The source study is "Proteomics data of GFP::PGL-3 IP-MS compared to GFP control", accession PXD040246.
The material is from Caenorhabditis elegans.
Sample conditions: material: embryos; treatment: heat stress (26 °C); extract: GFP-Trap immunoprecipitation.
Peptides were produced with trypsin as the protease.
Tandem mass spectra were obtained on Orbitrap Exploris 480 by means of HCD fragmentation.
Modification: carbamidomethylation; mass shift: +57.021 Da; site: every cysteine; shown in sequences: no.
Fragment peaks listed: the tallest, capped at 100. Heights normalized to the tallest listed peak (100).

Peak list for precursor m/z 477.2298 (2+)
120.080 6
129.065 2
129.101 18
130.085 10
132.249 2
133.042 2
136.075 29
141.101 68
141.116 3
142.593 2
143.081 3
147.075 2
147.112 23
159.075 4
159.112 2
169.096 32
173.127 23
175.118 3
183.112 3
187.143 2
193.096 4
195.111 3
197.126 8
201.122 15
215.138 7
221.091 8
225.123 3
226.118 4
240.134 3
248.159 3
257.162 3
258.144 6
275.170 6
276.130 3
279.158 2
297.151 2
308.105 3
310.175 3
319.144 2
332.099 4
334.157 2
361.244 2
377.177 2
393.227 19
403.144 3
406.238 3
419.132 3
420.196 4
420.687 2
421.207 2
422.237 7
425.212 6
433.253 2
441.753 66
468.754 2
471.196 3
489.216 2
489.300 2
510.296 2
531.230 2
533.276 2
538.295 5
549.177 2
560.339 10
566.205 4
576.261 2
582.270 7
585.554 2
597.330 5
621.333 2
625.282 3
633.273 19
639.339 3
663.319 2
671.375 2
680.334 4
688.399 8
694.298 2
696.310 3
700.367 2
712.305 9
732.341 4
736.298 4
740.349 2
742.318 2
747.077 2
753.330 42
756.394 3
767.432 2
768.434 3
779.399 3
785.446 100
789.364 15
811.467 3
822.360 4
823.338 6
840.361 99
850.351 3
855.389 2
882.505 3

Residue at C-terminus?
Residue: lysine (K).

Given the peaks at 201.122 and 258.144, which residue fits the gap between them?
Here the gap is 57.022, a match for glycine (G) with its residue mass of 57.021.

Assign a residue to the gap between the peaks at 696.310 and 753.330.
Between the peaks lies a gap of 57.020, matching glycine (G), for which the residue mass is 57.021.

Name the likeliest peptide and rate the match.
ISGNCFQK (99%)

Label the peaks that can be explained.
840.361 (y7), 753.330 (y6), 147.112 (y1), 173.127 (a2), 129.101 (y1-H2O), 201.122 (b2), 130.085 (y1-NH3), 582.270 (y4), 422.237 (y3), 258.144 (b3), 275.170 (y2), 823.338 (y7-NH3), 120.080 (imm F), 822.360 (y7-H2O), 332.099 (int. GNC), 736.298 (y6-NH3), 419.132 (int. SGNC), 257.162 (y2-H2O), 240.134 (b3-H2O), 183.112 (b2-H2O), 696.310 (y5), 133.042 (imm C(cam)), 420.687 (y7++)